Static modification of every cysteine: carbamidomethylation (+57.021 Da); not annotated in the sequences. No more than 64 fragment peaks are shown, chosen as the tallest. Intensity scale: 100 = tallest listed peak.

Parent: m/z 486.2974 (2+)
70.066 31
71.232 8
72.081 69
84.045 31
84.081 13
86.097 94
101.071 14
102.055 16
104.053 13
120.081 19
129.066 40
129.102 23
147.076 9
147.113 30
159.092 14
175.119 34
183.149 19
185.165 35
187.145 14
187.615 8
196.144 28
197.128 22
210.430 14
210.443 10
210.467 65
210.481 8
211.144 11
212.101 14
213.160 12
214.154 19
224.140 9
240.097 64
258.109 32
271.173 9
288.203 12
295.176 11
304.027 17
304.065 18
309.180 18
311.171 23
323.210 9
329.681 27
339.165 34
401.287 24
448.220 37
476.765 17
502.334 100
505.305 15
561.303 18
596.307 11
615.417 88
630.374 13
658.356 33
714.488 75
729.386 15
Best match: EQVITILR
P(correct): 99%
Modifications: none | Chemical formula: C43H78N12O13 | Matched intensity: 51% | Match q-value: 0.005 | Species: Toxoplasma gondii | Order not shown by the fragments: E1-Q2
Peak labels:
70.066 31 ?
71.232 8 ?
72.081 69 immonium V
84.045 31 immonium E-H2O
84.081 13 ?
86.097 94 immonium L/I
101.071 14 immonium Q
102.055 16 a1
104.053 13 ?
120.081 19 ?
129.066 40 ?
129.102 23 ?
147.076 9 ?
147.113 30 ?
159.092 14 ?
175.119 34 y1
183.149 19 ?
185.165 35 internal VI-CO
187.145 14 ?
187.615 8 ?
196.144 28 ?
197.128 22 ?
210.430 14 ?
210.443 10 ?
210.467 65 ?
210.481 8 ?
211.144 11 ?
212.101 14 ?
213.160 12 internal VI
214.154 19 ?
224.140 9 ?
240.097 64 b2-H2O
258.109 32 b2
271.173 9 y2-NH3
288.203 12 y2
295.176 11 ?
304.027 17 ?
304.065 18 ?
309.180 18 ?
311.171 23 ?
323.210 9 ?
329.681 27 ?
339.165 34 b3-H2O
401.287 24 y3
448.220 37 ?
476.765 17 ?
502.334 100 y4
505.305 15 ?
561.303 18 ?
596.307 11 ?
615.417 88 y5
630.374 13 ?
658.356 33 ?
714.488 75 y6
729.386 15 ?

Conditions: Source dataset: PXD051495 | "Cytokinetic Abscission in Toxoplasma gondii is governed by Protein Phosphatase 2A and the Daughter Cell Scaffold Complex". The sample comes from Toxoplasma gondii. The enzyme used for digestion was trypsin. The mass spectrometer used for acquisition was Q Exactive HF.